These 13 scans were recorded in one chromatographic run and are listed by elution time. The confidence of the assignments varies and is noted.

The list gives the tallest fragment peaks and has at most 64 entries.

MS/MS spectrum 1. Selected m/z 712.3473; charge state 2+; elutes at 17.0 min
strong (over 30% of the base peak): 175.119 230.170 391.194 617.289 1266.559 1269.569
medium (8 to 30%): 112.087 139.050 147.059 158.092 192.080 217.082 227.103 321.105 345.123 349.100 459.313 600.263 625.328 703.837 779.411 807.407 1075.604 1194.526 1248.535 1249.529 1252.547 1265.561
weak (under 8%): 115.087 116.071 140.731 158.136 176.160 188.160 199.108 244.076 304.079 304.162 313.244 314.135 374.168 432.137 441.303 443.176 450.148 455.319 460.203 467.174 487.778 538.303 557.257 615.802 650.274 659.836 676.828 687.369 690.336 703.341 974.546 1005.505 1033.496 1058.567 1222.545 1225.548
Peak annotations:
- y1, 175.119
- y2, 304.162
- y3, 391.194
- y5, 617.289
- y6, 974.546
- y6^2+, 487.778
- y7, 1075.604
- y7^2+, 538.303
- y8^2+, 625.328
- b2, 349.100
- b3, 450.148
- b4, 807.407
- b6, 1033.496
- y1-NH3, 158.092
- y3-NH3, 374.168
- y5-NH3, 600.263
- y7-NH3, 1058.567
- b3-H2O, 432.137
- a1, 147.059
- a2, 321.105
- a4, 779.411
- a6, 1005.505
- parent-H2O^2+, 703.341
- parent-NH3^2+, 703.837
- internal PE-CO, 199.108
- internal ES, 217.082
- internal PE, 227.103
- internal PES, 314.135
- internal TK[+229.1629]-H2O, 441.303
- internal PESE, 443.176
- internal K[+229.1629]P, 455.319
- internal TK[+229.1629], 459.313
- Imm-R-NH3, 112.087
- tag ion, 230.170
Candidate: C[+71.0371]C[+71.0371]TK[+229.1629]PESER - very likely, 90%
Species: Bos taurus

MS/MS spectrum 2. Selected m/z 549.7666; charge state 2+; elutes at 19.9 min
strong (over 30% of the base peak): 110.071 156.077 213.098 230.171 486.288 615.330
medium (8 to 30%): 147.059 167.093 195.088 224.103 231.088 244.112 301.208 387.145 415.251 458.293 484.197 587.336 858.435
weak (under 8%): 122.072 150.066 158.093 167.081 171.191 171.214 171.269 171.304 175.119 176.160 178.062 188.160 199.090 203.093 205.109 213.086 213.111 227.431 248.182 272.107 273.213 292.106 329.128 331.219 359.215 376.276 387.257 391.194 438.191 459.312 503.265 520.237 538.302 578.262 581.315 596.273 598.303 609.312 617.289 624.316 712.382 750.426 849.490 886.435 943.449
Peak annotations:
- y1, 156.077
- y2, 213.098
- y3, 387.145
- y4, 484.197
- b1, 301.208
- b2, 415.251
- b3, 486.288
- b4, 615.330
- b5, 712.382
- b6, 886.435
- b7, 943.449
- y2-H2O, 195.088
- b4-NH3, 598.303
- a1, 273.213
- a2, 387.257
- a3, 458.293
- a4, 587.336
- a6, 858.435
- internal PC[+71.0371]-CO, 244.112
- internal PC[+71.0371], 272.107
- internal PC[+71.0371]G, 329.128
- Imm-H, 110.071
- tag ion, 230.171
Candidate: [+229.1629]-ANAEPC[+71.0371]GH - very likely, 85%; alternatively something else - long shot, 15%
Species: Homo sapiens

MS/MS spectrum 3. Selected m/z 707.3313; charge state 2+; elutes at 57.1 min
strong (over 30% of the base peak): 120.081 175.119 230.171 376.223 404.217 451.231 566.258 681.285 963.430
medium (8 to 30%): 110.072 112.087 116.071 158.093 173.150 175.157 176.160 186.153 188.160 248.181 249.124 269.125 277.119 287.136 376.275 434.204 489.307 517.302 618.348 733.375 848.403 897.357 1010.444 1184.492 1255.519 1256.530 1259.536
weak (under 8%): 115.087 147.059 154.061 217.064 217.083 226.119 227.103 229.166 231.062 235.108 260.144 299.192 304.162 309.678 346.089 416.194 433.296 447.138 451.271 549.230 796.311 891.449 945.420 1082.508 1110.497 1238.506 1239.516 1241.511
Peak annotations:
- y1, 175.119
- y2, 304.162
- y3, 451.231
- y4, 566.258
- y5, 681.285
- y6, 796.311
- y7, 897.357
- y8, 1010.444
- b1, 404.217
- b2, 517.302
- b3, 618.348
- b4, 733.375
- b5, 848.403
- b6, 963.430
- b7, 1110.497
- y1-NH3, 158.093
- y2-NH3, 287.136
- y3-NH3, 434.204
- y4-NH3, 549.230
- b6-H2O, 945.420
- a1, 376.223
- a2, 489.307
- a7, 1082.508
- internal TD, 217.083
- internal DD, 231.062
- internal FE-CO, 249.124
- internal FE, 277.119
- internal DDD, 346.089
- internal TDDD, 447.138
- Imm-R-NH3, 112.087
- Imm-F, 120.081
- tag ion, 230.171
Candidate: [+229.1629]-C[+71.0371]ITDDDFER - very likely, 90%
Species: Homo sapiens

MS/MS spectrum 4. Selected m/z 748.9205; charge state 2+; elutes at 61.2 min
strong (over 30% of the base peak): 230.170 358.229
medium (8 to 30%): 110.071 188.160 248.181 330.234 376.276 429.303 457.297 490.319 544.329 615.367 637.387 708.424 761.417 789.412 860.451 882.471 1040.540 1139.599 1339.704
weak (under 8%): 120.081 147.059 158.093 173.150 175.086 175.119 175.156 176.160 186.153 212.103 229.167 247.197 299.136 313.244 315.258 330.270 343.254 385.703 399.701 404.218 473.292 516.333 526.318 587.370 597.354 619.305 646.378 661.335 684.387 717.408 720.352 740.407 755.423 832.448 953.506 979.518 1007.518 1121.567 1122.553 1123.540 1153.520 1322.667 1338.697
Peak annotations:
- y1, 376.276
- y2, 490.319
- y3, 637.387
- y4, 708.424
- y5, 882.471
- y6, 953.506
- y7, 1040.540
- y8, 1139.599
- b1, 358.229
- b2, 457.297
- b3, 544.329
- b4, 615.367
- b5, 789.412
- b6, 860.451
- b7, 1007.518
- b8, 1121.567
- y2-NH3, 473.292
- b3-H2O, 526.318
- b4-H2O, 597.354
- a1, 330.234
- a2, 429.303
- a3, 516.333
- a4, 587.370
- a5, 761.417
- a7, 979.518
- parent-NH3^2+, 740.407
- Imm-F, 120.081
- tag ion, 230.170
Candidate: [+229.1629]-QVSAC[+71.0371]AFNK[+229.1629] - very likely, 90%
Species: Homo sapiens

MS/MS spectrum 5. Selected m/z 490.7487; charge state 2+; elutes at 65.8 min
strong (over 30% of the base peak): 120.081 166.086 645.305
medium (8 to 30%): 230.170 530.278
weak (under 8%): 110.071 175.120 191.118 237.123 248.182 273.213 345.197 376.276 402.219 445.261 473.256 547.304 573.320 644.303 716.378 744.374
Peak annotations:
- y1, 166.086
- y2, 237.123
- b1, 345.197
- b2, 402.219
- b3, 473.256
- b4, 530.278
- b5, 645.305
- b6, 744.374
- a3, 445.261
- a6, 716.378
- Imm-F, 120.081
- tag ion, 230.170
Candidate: (tmt)-DGAGDVAF - near certain, 99%
PTMs: a TMT 6/10/11-plex tag on the N-terminus | Theoretical neutral mass: 979.4814 Da | Explained intensity: 90% | Residues the ladder does not order: none

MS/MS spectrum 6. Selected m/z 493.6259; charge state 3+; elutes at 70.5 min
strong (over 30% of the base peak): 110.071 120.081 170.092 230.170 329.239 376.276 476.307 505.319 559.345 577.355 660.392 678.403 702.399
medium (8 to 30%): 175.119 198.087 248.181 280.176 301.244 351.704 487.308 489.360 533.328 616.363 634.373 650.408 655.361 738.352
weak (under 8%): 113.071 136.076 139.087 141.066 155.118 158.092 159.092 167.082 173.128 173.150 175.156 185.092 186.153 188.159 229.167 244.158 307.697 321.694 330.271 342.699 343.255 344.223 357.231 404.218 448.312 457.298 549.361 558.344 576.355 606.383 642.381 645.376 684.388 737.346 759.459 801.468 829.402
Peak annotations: -
Candidate: not identified

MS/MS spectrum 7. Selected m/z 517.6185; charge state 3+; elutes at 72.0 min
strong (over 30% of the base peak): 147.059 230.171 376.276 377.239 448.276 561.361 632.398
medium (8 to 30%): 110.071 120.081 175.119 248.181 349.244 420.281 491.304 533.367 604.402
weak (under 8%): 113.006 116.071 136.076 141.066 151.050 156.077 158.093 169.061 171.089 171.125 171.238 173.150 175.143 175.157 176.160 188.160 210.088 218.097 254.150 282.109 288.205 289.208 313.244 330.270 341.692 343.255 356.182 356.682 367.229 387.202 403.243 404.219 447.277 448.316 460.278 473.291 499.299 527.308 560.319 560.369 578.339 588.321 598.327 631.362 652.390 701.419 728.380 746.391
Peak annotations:
- y1, 376.276
- y2, 491.304
- y3, 560.319
- y4, 631.362
- b1, 377.239
- b2, 448.276
- b3, 561.361
- b4, 632.398
- y2-H2O, 473.291
- y5-NH3, 728.380
- a1, 349.244
- a2, 420.281
- a3, 533.367
- a4, 604.402
- internal AS[-18.0106], 141.066
- Imm-F, 120.081
- tag ion, 230.171
Candidate: [+229.1629]-FALAC[+71.0371]NAS[-18.0106]DK[+229.1629] - long shot, 35%; alternatively something else - likely, 65%

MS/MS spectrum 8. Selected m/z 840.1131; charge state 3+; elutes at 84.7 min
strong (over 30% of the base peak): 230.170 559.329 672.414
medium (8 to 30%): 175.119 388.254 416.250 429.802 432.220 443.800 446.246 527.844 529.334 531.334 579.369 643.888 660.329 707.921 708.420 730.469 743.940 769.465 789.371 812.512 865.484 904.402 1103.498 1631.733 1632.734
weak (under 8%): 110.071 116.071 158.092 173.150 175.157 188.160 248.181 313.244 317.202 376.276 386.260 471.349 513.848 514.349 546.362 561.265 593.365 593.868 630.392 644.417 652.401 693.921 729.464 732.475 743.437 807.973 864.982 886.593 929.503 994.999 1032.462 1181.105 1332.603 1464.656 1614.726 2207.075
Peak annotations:
- y1, 175.119
- y3, 432.220
- y4, 561.265
- y5, 660.329
- y6, 789.371
- y7, 904.402
- y8, 1032.462
- y9, 1103.498
- y11, 1332.603
- y14, 1631.733
- y15^2+, 994.999
- b1, 416.250
- b2, 529.334
- b3, 886.593
- b3^2+, 443.800
- b5^2+, 527.844
- b6^2+, 593.365
- b7^2+, 643.888
- b8^2+, 707.921
- b9^2+, 743.437
- b11^2+, 864.982
- b12^2+, 929.503
- y1-NH3, 158.092
- a1, 388.254
- tag ion, 230.170
- b6^2+ M+1, 593.868
- b8^2+ M+1, 708.420
- b9^2+ M+1, 743.940
- b11^2+ M+1, 865.484
- y14 M+1, 1632.734
Candidate: (tmt)-WLK(tmt)PAMTQAQDEVEQER selected as M+1 - near certain, 99%
PTMs: a TMT 6/10/11-plex tag on the N-terminus and a TMT 6/10/11-plex tag on K3 | Theoretical neutral mass: 2516.3099 Da | Explained intensity: 58% | Species: Homo sapiens | Residues the ladder does not order: P4-A5, Q15-E16

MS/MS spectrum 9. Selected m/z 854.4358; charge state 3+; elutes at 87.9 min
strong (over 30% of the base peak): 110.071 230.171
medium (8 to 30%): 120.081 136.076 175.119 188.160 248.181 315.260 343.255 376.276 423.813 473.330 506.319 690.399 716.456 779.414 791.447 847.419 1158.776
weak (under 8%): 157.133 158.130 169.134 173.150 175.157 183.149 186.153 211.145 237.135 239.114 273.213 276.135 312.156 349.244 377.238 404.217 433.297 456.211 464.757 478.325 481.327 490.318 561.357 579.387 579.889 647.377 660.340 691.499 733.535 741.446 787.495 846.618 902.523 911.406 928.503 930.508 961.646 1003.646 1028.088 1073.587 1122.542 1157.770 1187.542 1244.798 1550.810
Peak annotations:
- y1, 376.276
- y2, 433.297
- y3, 490.318
- y4, 561.357
- y5, 690.399
- y6, 791.447
- y7, 928.503
- y7^2+, 464.757
- b1, 377.238
- b6, 911.406
- b6-CH4SO, 847.419
- b8-CH4SO, 1122.542
- a1, 349.244
- Imm-H, 110.071
- Imm-F, 120.081
- Imm-Y, 136.076
- tag ion, 230.171
Candidate: (tmt)-FQGM(ox)SDFQYLAVHTEAGGK(tmt) selected as M+1 - very likely, 95%
PTMs: a TMT 6/10/11-plex tag on the N-terminus, oxidation on M4 and a TMT 6/10/11-plex tag on K19 | Theoretical neutral mass: 2559.2834 Da | Explained intensity: 47% | Species: Homo sapiens | Residues the ladder does not order: Q2-D6, F7-V12

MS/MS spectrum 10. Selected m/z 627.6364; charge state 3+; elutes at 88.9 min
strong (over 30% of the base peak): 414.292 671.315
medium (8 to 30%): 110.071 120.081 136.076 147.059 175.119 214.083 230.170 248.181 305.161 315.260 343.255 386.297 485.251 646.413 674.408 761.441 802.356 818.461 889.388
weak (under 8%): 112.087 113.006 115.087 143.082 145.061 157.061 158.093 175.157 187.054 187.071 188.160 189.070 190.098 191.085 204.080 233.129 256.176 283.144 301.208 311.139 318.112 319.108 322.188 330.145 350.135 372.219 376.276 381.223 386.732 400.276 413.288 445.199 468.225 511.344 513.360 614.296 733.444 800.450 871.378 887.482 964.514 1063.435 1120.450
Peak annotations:
- y1, 175.119
- y2, 322.188
- y3, 485.251
- y4, 614.296
- y5, 671.315
- y6, 802.356
- y7, 889.388
- y7^2+, 445.199
- y8, 1063.435
- y9, 1120.450
- b1, 343.255
- b2, 414.292
- b3, 511.344
- b4, 674.408
- b5, 761.441
- b6, 818.461
- y1-NH3, 158.093
- y2-NH3, 305.161
- y3-NH3, 468.225
- y7-H2O, 871.378
- b6-H2O, 800.450
- a1, 315.260
- a2, 386.297
- a4, 646.413
- a5, 733.444
- internal SG, 145.061
- internal GE, 187.071
- internal MG, 189.070
- internal YF-CO, 283.144
- internal YF, 311.139
- internal MGE, 318.112
- internal SGC[+71.0371], 319.108
- internal GEY, 350.135
- Imm-R-NH3, 112.087
- Imm-F, 120.081
- Imm-Y, 136.076
- tag ion, 230.170
Candidate: [+229.1629]-LAPYSGC[+71.0371]SMGEYFR - very likely, 90%
Species: Homo sapiens

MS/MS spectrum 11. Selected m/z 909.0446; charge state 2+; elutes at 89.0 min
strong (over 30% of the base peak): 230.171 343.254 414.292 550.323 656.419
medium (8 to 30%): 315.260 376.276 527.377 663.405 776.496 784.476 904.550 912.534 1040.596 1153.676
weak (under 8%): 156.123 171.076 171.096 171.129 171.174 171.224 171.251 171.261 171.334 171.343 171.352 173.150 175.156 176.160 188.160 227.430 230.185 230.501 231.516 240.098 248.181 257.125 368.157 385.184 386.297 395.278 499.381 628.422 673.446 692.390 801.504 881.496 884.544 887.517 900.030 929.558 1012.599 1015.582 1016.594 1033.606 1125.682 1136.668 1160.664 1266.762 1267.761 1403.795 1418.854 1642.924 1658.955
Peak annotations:
- y1, 376.276
- y2, 550.323
- y3, 663.405
- y4, 776.496
- y5, 904.550
- y7, 1160.664
- b1, 343.254
- b2, 414.292
- b3, 527.377
- b4, 656.419
- b5, 784.476
- b6, 912.534
- b7, 1040.596
- b8, 1153.676
- b9, 1266.762
- y5-NH3, 887.517
- y6-NH3, 1015.582
- a1, 315.260
- a2, 386.297
- a3, 499.381
- a4, 628.422
- a6, 884.544
- a7, 1012.599
- a8, 1125.682
- parent-NH3^2+, 900.030
- internal QQ, 257.125
- internal QQQ, 385.184
- tag ion, 230.171
- y6-NH3 M+1, 1016.594
- b9 M+1, 1267.761
Candidate: [+229.1629]-LALEQQQLIC[+71.0371]K[+229.1629] selected as M+1 - very likely, 90%
Species: Homo sapiens

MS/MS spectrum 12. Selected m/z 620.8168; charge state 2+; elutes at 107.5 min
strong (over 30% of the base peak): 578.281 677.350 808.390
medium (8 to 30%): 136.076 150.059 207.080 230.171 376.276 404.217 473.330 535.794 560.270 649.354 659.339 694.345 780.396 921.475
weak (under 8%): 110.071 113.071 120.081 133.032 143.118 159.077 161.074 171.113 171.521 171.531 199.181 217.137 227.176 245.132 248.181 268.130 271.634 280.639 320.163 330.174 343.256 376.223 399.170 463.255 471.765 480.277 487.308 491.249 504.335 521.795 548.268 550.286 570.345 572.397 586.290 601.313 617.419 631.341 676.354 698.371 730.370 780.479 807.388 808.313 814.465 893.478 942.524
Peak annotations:
- y1, 150.059
- y2, 207.080
- y3, 320.163
- b1, 404.217
- b2, 491.249
- b3, 578.281
- b4, 677.350
- b5, 808.390
- b6, 921.475
- b3-H2O, 560.270
- b4-H2O, 659.339
- a1, 376.223
- a2, 463.255
- a3, 550.286
- a4, 649.354
- a5, 780.396
- a6, 893.478
- internal LG-CO, 143.118
- internal LG, 171.113
- internal LL-CO, 199.181
- internal ML-CO, 217.137
- internal LL, 227.176
- internal ML, 245.132
- tag ion, 230.171
Candidate: [+229.1629]-C[+71.0371]SSVMLLGM - very likely, 90%
Species: Homo sapiens

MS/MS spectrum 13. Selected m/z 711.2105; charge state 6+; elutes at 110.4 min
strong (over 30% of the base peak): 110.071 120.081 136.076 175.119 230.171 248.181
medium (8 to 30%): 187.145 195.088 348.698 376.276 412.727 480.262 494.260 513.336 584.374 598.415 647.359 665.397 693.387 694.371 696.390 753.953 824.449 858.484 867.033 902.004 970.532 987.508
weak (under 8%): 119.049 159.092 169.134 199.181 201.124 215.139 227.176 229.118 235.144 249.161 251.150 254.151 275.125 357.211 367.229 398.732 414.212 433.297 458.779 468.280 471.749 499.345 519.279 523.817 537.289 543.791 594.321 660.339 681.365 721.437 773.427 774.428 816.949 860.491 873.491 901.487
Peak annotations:
- y1, 175.119
- y7, 858.484
- y9^2+, 665.397
- y12^2+, 816.949
- y13^2+, 873.491
- y14^2+, 902.004
- y15^2+, 970.532
- y15^3+, 647.359
- b1, 367.229
- b2, 468.280
- b4, 696.390
- b4^2+, 348.698
- b5, 824.449
- b5^2+, 412.727
- b6, 987.508
- b6^2+, 494.260
- b7^2+, 543.791
- internal TL-CO, 187.145
- internal HG, 195.088
- internal LL-CO, 199.181
- internal SL, 201.124
- internal TL, 215.139
- internal LL, 227.176
- internal LD, 229.118
- internal LH, 251.150
- internal HH, 275.125
- internal YLH, 414.212
- Imm-H, 110.071
- Imm-Y, 136.076
- Imm-W, 159.092
- tag ion, 230.171
Candidate: (tmt)-HTLDQYVESDYTLLYLHHGLTSDNK(tmt)PSLSWLR selected as M+2 - very likely, 90%
PTMs: a TMT 6/10/11-plex tag on the N-terminus and a TMT 6/10/11-plex tag on K25 | Theoretical neutral mass: 4259.2057 Da | Explained intensity: 63% | Species: Homo sapiens | Residues the ladder does not order: L3-D4, E8-H17, T21-D23, N24-K25, P26-L31

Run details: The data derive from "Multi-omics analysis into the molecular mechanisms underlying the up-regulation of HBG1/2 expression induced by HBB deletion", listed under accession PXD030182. Derived from Homo sapiens. Conditions of this sample: strain: HUDEP2; material: cells; mixed conditions: wild type and HBB knockout. Digestion was done with trypsin. Which instrument and fragmentation? LTQ Orbitrap and HCD.